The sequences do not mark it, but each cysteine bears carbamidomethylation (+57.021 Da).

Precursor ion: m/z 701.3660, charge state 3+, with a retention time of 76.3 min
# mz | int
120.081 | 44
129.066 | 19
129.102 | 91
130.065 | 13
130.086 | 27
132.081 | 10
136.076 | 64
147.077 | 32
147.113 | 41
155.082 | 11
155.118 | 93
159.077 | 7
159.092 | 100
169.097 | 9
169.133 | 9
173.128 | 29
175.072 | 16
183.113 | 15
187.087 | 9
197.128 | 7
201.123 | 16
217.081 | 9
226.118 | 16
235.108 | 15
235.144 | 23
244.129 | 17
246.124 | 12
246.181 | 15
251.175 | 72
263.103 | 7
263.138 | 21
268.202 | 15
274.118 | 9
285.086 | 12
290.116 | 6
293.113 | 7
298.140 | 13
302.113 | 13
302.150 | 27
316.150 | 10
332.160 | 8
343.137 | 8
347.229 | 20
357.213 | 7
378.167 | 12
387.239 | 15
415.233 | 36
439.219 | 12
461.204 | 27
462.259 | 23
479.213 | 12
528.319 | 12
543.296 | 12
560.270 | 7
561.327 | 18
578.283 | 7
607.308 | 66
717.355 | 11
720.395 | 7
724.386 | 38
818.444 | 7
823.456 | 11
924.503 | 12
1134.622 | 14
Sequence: SSWDKIKDFATVYVDTVK - 0.99
Molecular formula: C97H148N22O30; Theoretical neutral mass: 2101.0732 Da; Mass error: +1.4 ppm; Matched intensity: 46%; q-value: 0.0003; Measured neutral mass: 2101.076 Da; Order not shown by the fragments: W3-I6, K7-A10
Peak annotations: [(147.113, "y1"), (246.181, "y2"), (347.229, "y3"), (462.259, "y4"), (561.327, "y5"), (724.386, "y6"), (823.456, "y7"), (924.503, "y8"), (175.072, "b2"), (717.355, "b6"), (129.102, "y1-H2O"), (130.086, "y1-NH3"), (343.137, "b3-H2O"), (147.077, "a2"), (298.140, "int VDT-H2O"), (316.150, "int VDT"), (357.213, "int DKI"), (378.167, "int YVD"), (479.213, "int YVDT"), (543.296, "int WDKI"), (120.081, "immonium F"), (136.076, "immonium Y"), (159.092, "immonium W")]

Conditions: The digesting enzyme was trypsin. Acquired on Q Exactive.